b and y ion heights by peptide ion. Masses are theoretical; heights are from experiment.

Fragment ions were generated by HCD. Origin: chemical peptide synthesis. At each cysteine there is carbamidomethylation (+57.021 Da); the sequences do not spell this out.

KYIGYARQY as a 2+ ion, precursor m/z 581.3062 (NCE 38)
182.081 <1> = y1
292.166 <9> = b2
310.140 <4> = y2
405.250 <4> = b3
462.271 <1> = b4
466.241 <4> = y3
537.278 <8> = y4
625.334 <1> = b5
696.372 <1> = b6
700.341 <10> = y5
757.363 <75> = y6
870.447 <100> = y7
1033.510 <63> = y8

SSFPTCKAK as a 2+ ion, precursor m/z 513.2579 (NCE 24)
147.113 <7> = y1
175.071 <7> = b2
322.140 <6> = b3
352.692 <29> = y6^2
426.226 <60> = y7^2
469.742 <7> = y8^2
607.323 <6> = y5
704.376 <100> = y6
851.444 <13> = y7
879.403 <6> = b8

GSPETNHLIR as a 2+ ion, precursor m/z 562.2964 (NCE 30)
145.061 <4> = b2
175.119 <7> = y1
288.203 <3> = y2
326.698 <1> = y5^2
371.156 <1> = b4
377.222 <3> = y6^2
401.287 <4> = y3
441.743 <2> = y7^2
490.270 <100> = y8^2
533.786 <6> = y9^2
538.346 <5> = y4
652.389 <7> = y5
723.306 <1> = b7
753.437 <18> = y6
836.390 <1> = b8
882.479 <9> = y7
949.474 <1> = b9
979.532 <10> = y8

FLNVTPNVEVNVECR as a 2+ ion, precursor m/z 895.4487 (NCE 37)
175.119 <7> = y1
261.160 <25> = b2
335.150 <16> = y2
375.203 <34> = b3
464.192 <5> = y3
563.261 <3> = y4
575.319 <4> = b5
608.293 <2> = y10^2
677.304 <8> = y5
776.372 <14> = y6
905.415 <15> = y7
1004.483 <9> = y8
1118.526 <6> = y9
1215.579 <100> = y10
1316.626 <22> = y11
1415.695 <6> = y12
1529.738 <3> = y13